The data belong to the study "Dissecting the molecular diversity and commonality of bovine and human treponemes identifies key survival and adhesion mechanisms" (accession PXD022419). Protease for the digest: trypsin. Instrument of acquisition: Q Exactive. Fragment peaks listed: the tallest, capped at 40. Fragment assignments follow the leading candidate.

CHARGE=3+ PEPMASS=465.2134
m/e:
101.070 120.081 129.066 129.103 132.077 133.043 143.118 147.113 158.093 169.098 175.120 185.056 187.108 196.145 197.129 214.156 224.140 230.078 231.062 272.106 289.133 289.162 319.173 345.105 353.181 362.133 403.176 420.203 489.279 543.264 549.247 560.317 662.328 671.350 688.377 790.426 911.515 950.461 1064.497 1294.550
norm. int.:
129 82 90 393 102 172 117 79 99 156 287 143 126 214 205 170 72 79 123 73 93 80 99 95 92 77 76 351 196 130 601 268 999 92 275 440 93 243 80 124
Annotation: Imm-C(cam) at 133.043; y1-NH3 at 158.093; y1 at 175.120; a2 at 187.108; internal-DN at 230.078; internal-DD at 231.062; internal-C[+57.0215]K at 289.133; y2 at 289.162; internal-DDN at 345.105; y3-NH3 at 403.176; y3 at 420.203; y4 at 549.247; y5 at 662.328; y6 at 790.426; y7 at 950.461; y8 at 1064.497; y10 at 1294.550
Best hit: VDDNC[+57.0215]KLEMNR
Confidence: firm, 99%
Not ruled out: n/a
PTMs: carbamidomethylation on C5; Calculated mass: 1392.6126 Da; Mass error: +4.1 ppm; Cleavages seen: 9 of 10; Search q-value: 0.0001; Neutral mass: 1392.618 Da
Probable second peptide in the scan: QIQAGLSGR/2 at m/z 465.26, with y3 at 319.173; y5 at 489.279; y6 at 560.317; y7 at 688.377